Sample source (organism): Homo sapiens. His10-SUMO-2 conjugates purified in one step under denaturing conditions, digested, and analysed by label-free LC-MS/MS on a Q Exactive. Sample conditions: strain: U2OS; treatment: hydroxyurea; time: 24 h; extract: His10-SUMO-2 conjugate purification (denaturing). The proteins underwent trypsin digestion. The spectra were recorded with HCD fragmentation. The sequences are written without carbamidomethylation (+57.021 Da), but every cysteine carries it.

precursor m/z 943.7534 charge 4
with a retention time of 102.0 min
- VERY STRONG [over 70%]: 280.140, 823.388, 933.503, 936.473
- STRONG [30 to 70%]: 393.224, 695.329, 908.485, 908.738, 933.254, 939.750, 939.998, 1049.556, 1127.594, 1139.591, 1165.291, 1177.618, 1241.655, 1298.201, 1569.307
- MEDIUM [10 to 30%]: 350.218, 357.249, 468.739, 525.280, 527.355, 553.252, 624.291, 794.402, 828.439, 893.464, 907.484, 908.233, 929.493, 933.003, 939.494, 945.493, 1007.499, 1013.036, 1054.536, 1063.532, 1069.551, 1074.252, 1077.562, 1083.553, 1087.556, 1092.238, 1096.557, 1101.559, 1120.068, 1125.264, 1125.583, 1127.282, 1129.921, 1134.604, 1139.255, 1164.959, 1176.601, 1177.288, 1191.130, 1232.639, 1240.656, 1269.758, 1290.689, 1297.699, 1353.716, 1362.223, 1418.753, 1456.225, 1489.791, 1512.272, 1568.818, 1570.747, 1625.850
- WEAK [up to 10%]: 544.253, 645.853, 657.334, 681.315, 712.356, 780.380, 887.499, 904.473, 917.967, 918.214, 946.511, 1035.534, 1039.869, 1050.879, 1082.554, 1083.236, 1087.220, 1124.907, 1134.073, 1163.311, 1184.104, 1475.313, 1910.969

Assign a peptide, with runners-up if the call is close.
  [+43.0058]-VHLCAAQLLQLTNLEHDVYERLTNLQEGIIPK (confidence 99%)

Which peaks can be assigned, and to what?
357.249,y(3)
527.355,y(5)
1013.036,y(17)(2+)
1077.562,y(18)(2+)
1191.130,y(20)(2+)
1241.655,y(21)(2+)
1298.201,y(22)(2+)
1362.223,y(23)(2+)
908.485,y(23)(3+)
1418.753,y(24)(2+)
1475.313,y(25)(2+)
1164.959,y(30)(3+)
908.233,y(31)(4+)
280.140,b(2)
393.224,b(3)
553.252,b(4)
624.291,b(5)
695.329,b(6)
823.388,b(7)
936.473,b(8)
468.739,b(8)(2+)
1049.556,b(9)
525.280,b(9)(2+)
1177.618,b(10)
1290.689,b(11)
645.853,b(11)(2+)
1082.554,b(27)(3+)
1101.559,b(28)(3+)
1139.255,b(29)(3+)
1125.583,y(19)-NH3(2+)
1232.639,y(21)-H2O(2+)
1353.716,y(23)-NH3(2+)
939.494,parent-NH3(4+)
939.750,parent-NH3(4+) isotope
939.998,parent-NH3(4+) 2nd isotope
1139.591,b(29)(3+) isotope
1165.291,y(30)(3+) isotope